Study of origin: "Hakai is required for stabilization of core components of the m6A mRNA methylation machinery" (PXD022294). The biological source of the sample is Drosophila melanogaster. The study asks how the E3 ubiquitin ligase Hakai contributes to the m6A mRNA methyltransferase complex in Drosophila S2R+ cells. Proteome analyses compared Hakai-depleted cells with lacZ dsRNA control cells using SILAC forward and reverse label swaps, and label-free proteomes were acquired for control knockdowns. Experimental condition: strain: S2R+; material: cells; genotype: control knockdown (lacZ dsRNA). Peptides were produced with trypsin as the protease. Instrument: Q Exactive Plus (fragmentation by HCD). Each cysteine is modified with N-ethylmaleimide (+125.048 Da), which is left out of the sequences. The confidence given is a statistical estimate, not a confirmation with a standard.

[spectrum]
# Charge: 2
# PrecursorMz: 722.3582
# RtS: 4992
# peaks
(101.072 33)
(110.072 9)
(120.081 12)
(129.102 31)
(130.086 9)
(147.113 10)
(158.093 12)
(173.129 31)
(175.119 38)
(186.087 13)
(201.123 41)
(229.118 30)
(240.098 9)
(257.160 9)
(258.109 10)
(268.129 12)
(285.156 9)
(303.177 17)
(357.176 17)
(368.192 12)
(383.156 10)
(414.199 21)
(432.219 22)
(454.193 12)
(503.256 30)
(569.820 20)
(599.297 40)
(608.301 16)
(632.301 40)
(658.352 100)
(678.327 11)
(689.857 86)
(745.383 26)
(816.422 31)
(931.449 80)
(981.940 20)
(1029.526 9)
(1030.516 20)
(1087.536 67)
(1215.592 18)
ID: VEQGVDALEAEQR
Estimated confidence: 99%
Precursor error: +1.2 ppm; Bonds covered: 11 of 12; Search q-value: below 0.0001; From protein: Intermembrane lipid transfer protein Vps13 (Vps13, A1Z713); Species: Drosophila melanogaster; Measured neutral mass: 1442.702 Da
Identified fragments:
101.072 immonium Q
158.093 y1-NH3
175.119 y1
186.087 internal QG
201.123 a2
229.118 b2
240.098 internal EQ-H2O
258.109 internal EQ
285.156 internal QGV
303.177 y2
357.176 b3
414.199 b4
432.219 y3
503.256 y4
599.297 y11-H2O++
608.301 y11++
632.301 y5
745.383 y6
816.422 y7
931.449 y8
1030.516 y9
1087.536 y10
1215.592 y11